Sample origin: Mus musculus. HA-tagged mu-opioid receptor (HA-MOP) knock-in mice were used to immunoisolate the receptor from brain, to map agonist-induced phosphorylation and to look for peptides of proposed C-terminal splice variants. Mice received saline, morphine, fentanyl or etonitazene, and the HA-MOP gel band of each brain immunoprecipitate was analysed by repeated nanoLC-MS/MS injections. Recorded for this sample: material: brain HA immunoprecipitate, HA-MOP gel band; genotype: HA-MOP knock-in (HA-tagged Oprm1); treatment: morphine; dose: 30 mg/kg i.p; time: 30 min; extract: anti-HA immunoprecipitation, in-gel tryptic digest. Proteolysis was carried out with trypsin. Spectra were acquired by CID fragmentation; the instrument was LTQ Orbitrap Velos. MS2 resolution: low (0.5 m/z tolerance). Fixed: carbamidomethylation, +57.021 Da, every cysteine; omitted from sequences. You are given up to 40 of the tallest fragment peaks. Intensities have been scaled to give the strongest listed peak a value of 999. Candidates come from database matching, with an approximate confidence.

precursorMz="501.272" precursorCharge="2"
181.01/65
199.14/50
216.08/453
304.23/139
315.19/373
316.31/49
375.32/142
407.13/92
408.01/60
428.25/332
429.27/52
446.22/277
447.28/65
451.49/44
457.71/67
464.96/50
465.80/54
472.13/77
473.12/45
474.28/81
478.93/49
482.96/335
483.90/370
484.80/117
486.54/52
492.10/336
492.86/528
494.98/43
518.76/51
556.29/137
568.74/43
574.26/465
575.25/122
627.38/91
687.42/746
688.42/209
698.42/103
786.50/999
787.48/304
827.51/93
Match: GAGELGAALSR [98%]
Molecular formula: C41H72N14O15
Explained intensity: 44%
From protein: Ubiquitin carboxyl-terminal hydrolase 21 (Usp21, Q9QZL6)
Organism: Mus musculus
Measured neutral mass: 1000.529 Da
Residues whose order the peaks leave open: G1-E4, G6-A7, L9-S10
Marked peaks: y3 375.32, y4 446.22, y6 574.26, y7 687.42, b4 315.19, b5 428.25, b7 556.29, b8 627.38, b10 827.51, precursor-18^2+ 492.10, y4 iso1 447.28, y6 iso1 575.25, y7 iso1 688.42